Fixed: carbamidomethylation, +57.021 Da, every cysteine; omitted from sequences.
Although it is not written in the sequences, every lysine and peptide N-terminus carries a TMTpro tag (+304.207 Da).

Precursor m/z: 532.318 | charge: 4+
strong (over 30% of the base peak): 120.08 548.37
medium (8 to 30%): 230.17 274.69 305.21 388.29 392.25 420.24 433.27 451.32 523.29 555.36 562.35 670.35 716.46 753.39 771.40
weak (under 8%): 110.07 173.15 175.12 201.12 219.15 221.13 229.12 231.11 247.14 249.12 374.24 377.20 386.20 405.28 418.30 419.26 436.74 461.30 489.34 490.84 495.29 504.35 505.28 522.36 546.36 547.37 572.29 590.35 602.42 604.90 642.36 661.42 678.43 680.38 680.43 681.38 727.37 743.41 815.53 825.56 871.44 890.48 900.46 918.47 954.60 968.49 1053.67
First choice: SMFTFVEKPK [high]
Modified residues: only the fixed ones
Elemental formula: C81[13C]21H163N15[15N]6O24S
Theoretical neutral mass: 2125.2427 Da
Protein: Synaptopodin (SYNPO, Q8N3V7)
Protein's organism: Homo sapiens
Measured neutral mass: 2125.243 Da
Order not fixed by the main ion series: none
What each peak is:
F immonium	120.08
internal-VE-CO	201.12
internal-FV-CO	219.15
internal-FT-CO	221.13
internal-VE	229.12
internal-FT-H2O	231.11
internal-FV	247.14
internal-FT	249.12
y_2++	274.69
tag ion	305.21
b_1	392.25
y_1	451.32
y_3++	490.84
a_2	495.29
b_2-H2O	505.28
b_2	523.29
y_4-H2O++	546.36
y_2	548.37
y_4++	555.36
internal-EK	562.35
y_5++	604.90
a_3	642.36
internal-VEK	661.42
b_3	670.35
y_6++	678.43
a_4	743.41
b_4-H2O	753.39
b_4	771.40
a_5	890.48
b_5-H2O	900.46
b_5	918.47

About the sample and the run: The sample was sourced from Homo sapiens. The enzyme used for digestion was trypsin. Fragment spectra were generated by HCD and measured on Orbitrap Exploris 480.